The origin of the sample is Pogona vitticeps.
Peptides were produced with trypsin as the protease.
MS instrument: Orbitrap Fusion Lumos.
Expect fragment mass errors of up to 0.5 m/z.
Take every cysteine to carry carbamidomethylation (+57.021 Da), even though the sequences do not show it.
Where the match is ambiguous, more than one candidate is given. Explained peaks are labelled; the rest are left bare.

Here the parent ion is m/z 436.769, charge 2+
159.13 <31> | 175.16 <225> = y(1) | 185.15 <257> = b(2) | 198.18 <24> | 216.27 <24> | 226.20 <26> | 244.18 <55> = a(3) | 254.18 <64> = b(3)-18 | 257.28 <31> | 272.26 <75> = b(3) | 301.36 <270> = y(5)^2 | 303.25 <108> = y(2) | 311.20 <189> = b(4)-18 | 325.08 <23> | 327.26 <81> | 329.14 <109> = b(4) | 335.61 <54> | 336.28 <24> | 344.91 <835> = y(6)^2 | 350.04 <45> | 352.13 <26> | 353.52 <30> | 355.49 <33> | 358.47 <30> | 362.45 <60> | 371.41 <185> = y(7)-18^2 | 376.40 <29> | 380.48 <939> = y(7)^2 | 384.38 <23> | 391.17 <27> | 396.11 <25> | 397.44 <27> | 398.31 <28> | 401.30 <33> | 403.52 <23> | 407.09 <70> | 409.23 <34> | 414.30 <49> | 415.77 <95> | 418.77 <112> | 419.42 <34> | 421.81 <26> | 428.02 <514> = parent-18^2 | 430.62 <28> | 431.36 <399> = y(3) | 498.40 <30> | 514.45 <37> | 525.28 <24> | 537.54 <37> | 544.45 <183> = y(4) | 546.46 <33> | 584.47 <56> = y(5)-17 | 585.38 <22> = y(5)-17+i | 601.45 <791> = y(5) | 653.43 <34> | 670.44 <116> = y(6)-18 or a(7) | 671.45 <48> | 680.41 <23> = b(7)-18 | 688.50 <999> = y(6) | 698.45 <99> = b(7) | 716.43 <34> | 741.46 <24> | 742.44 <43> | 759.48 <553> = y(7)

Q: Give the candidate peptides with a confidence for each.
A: (ac)-AASGIKKR
Estimated confidence: firm, 99%

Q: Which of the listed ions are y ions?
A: y1, y2, y3, y4, y5, y6 and y7.

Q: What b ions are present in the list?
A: b2, b3, b4 and b7.

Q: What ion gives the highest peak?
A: At m/z 688.50 the ion is y(6), which denotes the last 6 residues (SGIKKR), charge 1+.

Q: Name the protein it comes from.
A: Large neutral amino acids transporter small subunit 1 (SLC7A5, A0A6J0T691), residues 2 to 9.